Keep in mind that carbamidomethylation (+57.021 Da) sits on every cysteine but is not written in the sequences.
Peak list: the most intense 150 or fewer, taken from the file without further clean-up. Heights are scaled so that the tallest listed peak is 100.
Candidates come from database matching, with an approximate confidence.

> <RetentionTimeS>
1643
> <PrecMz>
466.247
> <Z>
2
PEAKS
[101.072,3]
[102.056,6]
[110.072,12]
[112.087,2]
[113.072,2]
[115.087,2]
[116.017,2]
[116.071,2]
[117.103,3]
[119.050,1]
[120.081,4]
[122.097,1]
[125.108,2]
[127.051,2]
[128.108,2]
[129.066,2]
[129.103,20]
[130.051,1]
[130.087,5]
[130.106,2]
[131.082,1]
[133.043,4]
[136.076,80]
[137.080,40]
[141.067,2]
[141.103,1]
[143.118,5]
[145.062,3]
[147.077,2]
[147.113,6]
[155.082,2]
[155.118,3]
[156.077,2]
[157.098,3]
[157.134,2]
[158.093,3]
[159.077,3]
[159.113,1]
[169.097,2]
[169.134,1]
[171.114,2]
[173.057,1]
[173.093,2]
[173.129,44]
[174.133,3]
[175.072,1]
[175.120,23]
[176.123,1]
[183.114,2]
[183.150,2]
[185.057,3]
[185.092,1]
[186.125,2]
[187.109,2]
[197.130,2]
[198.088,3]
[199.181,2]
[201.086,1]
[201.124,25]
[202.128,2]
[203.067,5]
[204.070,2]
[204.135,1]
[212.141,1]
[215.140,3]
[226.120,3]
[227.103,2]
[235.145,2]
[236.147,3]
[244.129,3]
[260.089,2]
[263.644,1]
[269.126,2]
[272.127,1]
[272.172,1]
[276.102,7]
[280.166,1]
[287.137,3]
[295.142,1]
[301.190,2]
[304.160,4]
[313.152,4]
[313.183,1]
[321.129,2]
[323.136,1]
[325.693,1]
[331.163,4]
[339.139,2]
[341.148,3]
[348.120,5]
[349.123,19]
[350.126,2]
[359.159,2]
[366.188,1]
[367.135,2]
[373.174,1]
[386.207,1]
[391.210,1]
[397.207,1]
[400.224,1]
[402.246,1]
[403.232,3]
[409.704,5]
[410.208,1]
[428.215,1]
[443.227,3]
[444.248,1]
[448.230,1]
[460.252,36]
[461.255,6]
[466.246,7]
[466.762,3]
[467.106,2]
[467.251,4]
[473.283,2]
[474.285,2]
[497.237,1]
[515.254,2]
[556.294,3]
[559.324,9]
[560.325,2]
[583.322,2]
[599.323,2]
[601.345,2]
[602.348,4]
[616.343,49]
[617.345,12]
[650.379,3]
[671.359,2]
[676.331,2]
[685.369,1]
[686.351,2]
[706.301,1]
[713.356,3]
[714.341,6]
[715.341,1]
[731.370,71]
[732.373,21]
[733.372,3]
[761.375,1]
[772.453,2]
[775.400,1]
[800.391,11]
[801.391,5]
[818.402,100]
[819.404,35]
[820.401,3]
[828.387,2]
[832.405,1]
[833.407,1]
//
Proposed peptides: {"ISN[Deamidated]GVGVER": "99%"}
Mods: deamidation on N3 | Chemical formula: C38H66N12O15 | Share of listed intensity explained: 61% | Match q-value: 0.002 | Precursor neutral mass: 930.479 Da
What each peak is:
  102.056 imm E
  112.087 imm R-NH3
  129.103 int GV-CO
  130.106 int GV-CO isotope
  145.062 int N[Deamidated]G-CO
  157.098 int GV
  158.093 y1-NH3
  173.057 int N[Deamidated]G
  173.129 a2
  174.133 a2 isotope
  175.072 int SN[Deamidated]-CO
  175.120 y1
  176.123 y1 isotope
  183.114 b2-H2O
  185.057 int SN[Deamidated]-H2O
  201.124 b2
  202.128 b2 isotope
  203.067 int SN[Deamidated]
  204.070 int SN[Deamidated] isotope
  260.089 int SN[Deamidated]G
  272.127 int N[Deamidated]GV
  280.166 y5++
  287.137 y2-NH3
  304.160 y2
  359.159 int SN[Deamidated]GV
  366.188 y7++
  373.174 b4
  386.207 y3-NH3
  403.232 y3
  409.704 y8++
  410.208 y8++ isotope
  443.227 y4-NH3
  460.252 y4
  461.255 y4 isotope
  466.246 parent++
  559.324 y5
  560.325 y5 isotope
  599.323 y6-NH3
  616.343 y6
  617.345 y6 isotope
  713.356 y7-H2O
  714.341 y7-NH3
  715.341 y7-NH3 isotope
  731.370 y7
  732.373 y7 isotope
  733.372 y7 2nd isotope
  800.391 y8-H2O
  801.391 y8-H2O isotope
  818.402 y8
  819.404 y8 isotope
  820.401 y8 2nd isotope

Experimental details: The peptides result from digestion with trypsin. These are HCD spectra acquired on Q Exactive.